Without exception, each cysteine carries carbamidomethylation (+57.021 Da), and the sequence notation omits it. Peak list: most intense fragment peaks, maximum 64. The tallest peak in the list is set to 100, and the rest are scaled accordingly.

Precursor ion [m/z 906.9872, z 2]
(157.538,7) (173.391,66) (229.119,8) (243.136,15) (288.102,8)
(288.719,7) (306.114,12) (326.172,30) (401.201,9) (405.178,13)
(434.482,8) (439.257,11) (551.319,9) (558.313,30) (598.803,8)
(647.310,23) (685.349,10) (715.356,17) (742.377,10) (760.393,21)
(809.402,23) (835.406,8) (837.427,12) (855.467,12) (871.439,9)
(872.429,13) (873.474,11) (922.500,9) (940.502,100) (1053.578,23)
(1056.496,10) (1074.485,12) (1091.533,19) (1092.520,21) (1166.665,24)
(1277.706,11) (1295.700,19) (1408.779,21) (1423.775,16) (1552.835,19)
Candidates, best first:
* SSMVLELLPKPEVEEL (prob. 99%)
Modified residues: none
Elemental formula: C81H137N17O27S
Calculated mass: 1811.9591 Da
Bond coverage: 9 of 15
Source protein: AAA ATPase forming ring-shaped complexes (mpa, A0A0D8FXC0)
Position in protein: 201-216
Fragment ions:
229.119  internal-EV
243.136  y2-18
288.102  b3-18
306.114  b3
326.172  internal-PEV
405.178  b4
551.319  internal-PKPEV
647.310  b6
715.356  y6
742.377  b7-18
760.393  b7
855.467  b8-18
873.474  b8
922.500  y8-18
940.502  y8
1053.578  y9
1166.665  y10
1277.706  y11-18
1295.700  y11
1408.779  y12
1423.775  b13
1552.835  b14

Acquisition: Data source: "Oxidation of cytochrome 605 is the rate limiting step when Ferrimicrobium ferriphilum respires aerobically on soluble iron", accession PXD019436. This sample is of Ferrimicrobium acidiphilum DSM 19497 origin. Sample conditions: run type: fraction series; strain: DSM 19497; material: cells; fraction: basic reverse phase fraction 11. Digestion of the proteins employed trypsin. Run on Orbitrap Fusion, fragmented with HCD.